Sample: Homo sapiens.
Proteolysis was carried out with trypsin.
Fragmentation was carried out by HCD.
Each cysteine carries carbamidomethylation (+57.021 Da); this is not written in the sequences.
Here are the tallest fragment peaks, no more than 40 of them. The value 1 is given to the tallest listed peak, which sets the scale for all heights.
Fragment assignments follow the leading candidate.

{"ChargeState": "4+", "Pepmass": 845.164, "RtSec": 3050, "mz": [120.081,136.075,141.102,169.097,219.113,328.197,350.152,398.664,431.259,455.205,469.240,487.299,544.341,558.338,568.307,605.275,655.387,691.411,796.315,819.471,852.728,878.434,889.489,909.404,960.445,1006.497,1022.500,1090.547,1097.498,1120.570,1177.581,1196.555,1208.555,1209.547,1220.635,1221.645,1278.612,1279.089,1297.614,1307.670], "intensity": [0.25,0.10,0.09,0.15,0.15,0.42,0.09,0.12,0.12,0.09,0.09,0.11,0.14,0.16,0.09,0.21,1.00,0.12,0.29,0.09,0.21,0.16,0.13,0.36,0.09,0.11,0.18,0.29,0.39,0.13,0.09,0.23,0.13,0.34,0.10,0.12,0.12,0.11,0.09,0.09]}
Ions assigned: imm(F) 120.081; imm(Y) 136.075; internal PA-CO 141.102; internal PA 169.097; y6^2 328.197; y4 487.299; y5 558.338; y6 655.387; y8 889.489; y18^2 1006.497; y20^2 1090.547; y22^2 1177.581; y11 1220.635; y11 iso1 1221.645; y12 1307.670
Putative peptide: [Acetyl]-SDDRPNALLSSPATETVHHSPAYSFPAAIQR (0.90)
PTMs: acetylation on the N-terminus
Molecular formula: C147H225N43O49
Monoisotopic mass: 3376.6436 Da
Share of listed intensity explained: 44%
Protein match: DISP complex protein LRCH3 (LRCH3, Q96II8)
Position in protein: 573-603
Taxon: Homo sapiens
Order not fixed by the main ion series: S1-L9, P12-A13, T14-H19, P21-Y23, S24-F25, A28-R31